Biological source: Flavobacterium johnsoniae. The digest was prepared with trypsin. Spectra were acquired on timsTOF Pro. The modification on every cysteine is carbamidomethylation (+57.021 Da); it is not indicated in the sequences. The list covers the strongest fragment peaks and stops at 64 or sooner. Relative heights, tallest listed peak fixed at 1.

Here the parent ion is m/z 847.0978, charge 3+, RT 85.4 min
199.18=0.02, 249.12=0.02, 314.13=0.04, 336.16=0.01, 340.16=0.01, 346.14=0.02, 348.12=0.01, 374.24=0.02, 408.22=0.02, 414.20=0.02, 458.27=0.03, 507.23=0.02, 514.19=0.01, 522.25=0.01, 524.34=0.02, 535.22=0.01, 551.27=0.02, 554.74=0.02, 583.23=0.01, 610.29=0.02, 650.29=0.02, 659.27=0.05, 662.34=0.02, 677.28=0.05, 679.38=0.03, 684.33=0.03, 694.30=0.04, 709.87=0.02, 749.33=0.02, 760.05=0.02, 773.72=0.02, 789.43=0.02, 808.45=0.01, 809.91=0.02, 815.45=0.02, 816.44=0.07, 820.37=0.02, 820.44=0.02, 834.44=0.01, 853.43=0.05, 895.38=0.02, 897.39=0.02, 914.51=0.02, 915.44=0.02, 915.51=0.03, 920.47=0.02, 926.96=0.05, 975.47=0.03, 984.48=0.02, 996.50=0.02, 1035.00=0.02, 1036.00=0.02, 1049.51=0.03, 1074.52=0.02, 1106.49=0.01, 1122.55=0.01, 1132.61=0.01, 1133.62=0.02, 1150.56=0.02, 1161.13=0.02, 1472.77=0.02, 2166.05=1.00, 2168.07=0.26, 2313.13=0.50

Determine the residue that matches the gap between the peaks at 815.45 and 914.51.
The gap amounts to 99.06; the matching residue is valine (V) at residue mass 99.07.

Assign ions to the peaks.
815.45 = y7, 408.22 = y7++, 914.51 = y8, 1132.61 = y10, 709.87 = y13++, 809.91 = y15++, 853.43 = y16++, 926.96 = y17++, 984.48 = y18++, 1035.00 = y19++, 2166.05 = y20, 2313.13 = y21, 374.24 = b3, 834.44 = b7, 1472.77 = y14-NH3, 975.47 = y18-H2O++, 1074.52 = y20-H2O++, 199.18 = a2, 677.28 = internal-PTDFSE, 1133.62 = y10 M+1

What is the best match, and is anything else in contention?
ILFPTDFSEAATNAFVHALEFAK, confident, 99%

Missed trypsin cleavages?
Missed sites: 0.

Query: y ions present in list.
y7, y8, y10, y13, y15, y16, y17, y18, y19, y20 and y21.